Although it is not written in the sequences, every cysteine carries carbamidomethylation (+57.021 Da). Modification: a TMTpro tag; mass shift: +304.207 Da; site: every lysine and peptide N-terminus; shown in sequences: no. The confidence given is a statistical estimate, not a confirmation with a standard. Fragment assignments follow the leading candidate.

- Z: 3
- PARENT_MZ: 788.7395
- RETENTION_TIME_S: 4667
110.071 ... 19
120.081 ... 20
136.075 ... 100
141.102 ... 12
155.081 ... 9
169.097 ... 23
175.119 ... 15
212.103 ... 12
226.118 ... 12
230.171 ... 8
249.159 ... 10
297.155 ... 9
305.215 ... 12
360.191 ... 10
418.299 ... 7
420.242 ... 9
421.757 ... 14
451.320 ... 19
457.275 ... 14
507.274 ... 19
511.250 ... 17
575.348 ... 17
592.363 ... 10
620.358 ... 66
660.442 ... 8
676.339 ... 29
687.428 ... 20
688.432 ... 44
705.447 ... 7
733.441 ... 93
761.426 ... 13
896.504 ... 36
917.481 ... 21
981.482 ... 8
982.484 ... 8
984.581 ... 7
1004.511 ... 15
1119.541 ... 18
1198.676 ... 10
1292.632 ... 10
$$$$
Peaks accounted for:
120.081,immonium F
136.075,immonium Y
175.119,y1
212.103,int(PN)
305.215,tag ion
420.242,b1
507.274,b2
592.363,a3
620.358,b3
705.447,a4
733.441,b4
896.504,b5
917.481,y8-CH4SO
981.482,y8
982.484,y8 isotope
1004.511,y9-CH4SO
1119.541,y10-CH4SO
Peptide matches:
1. DSIIYLTADSPNVM[Oxidation]TTFR 90%
Formula: C98[13C]7H167N23[15N]2O34S | Calculated mass: 2363.2004 Da | Explained intensity: 58% | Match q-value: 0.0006 | Source protein: tRNA methyltransferase 10 homolog C (TRMT10C, Q7L0Y3) | Residues: 285-302 | Measured neutral mass: 2363.197 Da | Order taken from the database: L6-S10, P11-F17

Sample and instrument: The sample material stems from Homo sapiens. Conditions of this sample: material: cells. Cleaved with trypsin. Spectra were acquired by HCD fragmentation.